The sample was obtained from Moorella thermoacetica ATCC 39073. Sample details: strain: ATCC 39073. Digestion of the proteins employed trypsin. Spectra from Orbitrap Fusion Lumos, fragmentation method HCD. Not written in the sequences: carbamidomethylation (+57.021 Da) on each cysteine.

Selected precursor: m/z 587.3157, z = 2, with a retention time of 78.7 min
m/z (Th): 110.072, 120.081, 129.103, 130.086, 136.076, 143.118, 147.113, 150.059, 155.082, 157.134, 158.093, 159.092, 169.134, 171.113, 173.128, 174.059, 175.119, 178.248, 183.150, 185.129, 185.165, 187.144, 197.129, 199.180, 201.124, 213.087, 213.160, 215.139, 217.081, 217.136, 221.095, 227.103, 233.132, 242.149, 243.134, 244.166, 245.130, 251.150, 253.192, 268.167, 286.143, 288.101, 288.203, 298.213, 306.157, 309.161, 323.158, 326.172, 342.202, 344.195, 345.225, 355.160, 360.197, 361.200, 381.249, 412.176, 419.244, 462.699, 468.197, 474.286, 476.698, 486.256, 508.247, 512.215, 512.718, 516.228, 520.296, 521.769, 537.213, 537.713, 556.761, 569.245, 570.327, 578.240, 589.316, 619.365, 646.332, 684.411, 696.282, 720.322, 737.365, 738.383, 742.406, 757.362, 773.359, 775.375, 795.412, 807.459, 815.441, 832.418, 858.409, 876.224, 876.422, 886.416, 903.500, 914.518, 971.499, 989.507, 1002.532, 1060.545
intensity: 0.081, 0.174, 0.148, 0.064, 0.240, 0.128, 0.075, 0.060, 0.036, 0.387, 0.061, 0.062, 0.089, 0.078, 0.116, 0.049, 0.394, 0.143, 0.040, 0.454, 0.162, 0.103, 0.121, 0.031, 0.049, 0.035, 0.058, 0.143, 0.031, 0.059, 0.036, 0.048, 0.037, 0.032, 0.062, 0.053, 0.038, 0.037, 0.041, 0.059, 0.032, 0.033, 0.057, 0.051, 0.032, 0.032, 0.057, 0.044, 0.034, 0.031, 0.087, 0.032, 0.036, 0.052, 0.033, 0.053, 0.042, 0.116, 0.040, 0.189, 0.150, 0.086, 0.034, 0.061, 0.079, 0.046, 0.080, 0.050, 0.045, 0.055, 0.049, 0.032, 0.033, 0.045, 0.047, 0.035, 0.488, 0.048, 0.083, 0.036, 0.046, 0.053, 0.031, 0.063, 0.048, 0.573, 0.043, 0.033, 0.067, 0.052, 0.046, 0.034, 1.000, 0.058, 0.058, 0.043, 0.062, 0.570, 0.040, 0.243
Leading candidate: LALTEGDLWR, probability 99%
PTMs: none; Monoisotopic mass: 1172.6190 Da; Error: -1.8 ppm; Bonds covered: 9 of 9; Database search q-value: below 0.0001
Fragment assignments: [(175.119, "y1 +R"), (361.200, "y2 +W"), (474.286, "y3 +L"), (589.316, "y4 +D"), (646.332, "y5 +G"), (775.375, "y6 +E"), (876.422, "y7 +T"), (989.507, "y8 +L"), (1060.545, "y9 +A"), (185.129, "b2 +LA"), (298.213, "b3 +L"), (158.093, "y1-17"), (757.362, "y6-18"), (858.409, "y7-18"), (971.499, "y8-18"), (486.256, "y8-18^2+"), (521.769, "y9-18^2+"), (381.249, "b4-18"), (157.134, "a2"), (187.144, "int LT-28"), (197.129, "int LT-18"), (215.139, "int LT"), (159.092, "Imm-W")]